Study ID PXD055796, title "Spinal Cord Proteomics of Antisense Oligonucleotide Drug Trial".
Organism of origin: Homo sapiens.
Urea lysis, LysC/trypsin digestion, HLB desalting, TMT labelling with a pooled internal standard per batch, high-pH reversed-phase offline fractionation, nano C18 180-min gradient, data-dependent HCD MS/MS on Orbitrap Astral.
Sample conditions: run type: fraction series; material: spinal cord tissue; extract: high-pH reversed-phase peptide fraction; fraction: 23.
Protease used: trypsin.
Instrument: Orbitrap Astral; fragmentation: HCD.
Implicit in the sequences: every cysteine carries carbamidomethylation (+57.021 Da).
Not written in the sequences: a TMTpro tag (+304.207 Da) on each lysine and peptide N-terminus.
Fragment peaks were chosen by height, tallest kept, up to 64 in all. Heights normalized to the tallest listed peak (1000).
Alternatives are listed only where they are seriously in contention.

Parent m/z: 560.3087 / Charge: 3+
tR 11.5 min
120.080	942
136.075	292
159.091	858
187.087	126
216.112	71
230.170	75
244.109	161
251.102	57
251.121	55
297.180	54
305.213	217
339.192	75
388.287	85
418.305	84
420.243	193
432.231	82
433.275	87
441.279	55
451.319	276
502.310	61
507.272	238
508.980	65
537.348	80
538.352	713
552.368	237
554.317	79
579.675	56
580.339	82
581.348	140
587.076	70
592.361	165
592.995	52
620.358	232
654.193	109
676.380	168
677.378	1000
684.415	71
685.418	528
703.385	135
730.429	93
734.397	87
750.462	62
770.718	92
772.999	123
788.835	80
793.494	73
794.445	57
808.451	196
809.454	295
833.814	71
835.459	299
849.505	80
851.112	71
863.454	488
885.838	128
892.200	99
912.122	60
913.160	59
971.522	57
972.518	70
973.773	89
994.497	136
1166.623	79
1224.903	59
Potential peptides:
1. DSIGWMFSK (99%)
Modifications: only the fixed ones
Elemental formula: C65[13C]14H121N13[15N]4O20S
Monoisotopic mass: 1677.9046 Da
Bond coverage: 8 of 8
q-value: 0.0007
Protein match: Testican-2 (SPOCK2, Q92563)
Protein positions: 248-256
Peak assignments: immonium F (120.080) | immonium W (159.091) | int. GW-CO (216.112) | int. GW (244.109) | intact tag (305.213) | b1+ (420.243) | y1+ (451.319) | b2+ (507.272) | y2+ (538.352) | a3+ (592.361) | b3+ (620.358) | b4+ (677.378) | y3+ (685.418) | a5+ (835.459) | b5+ (863.454) | b6+ (994.497)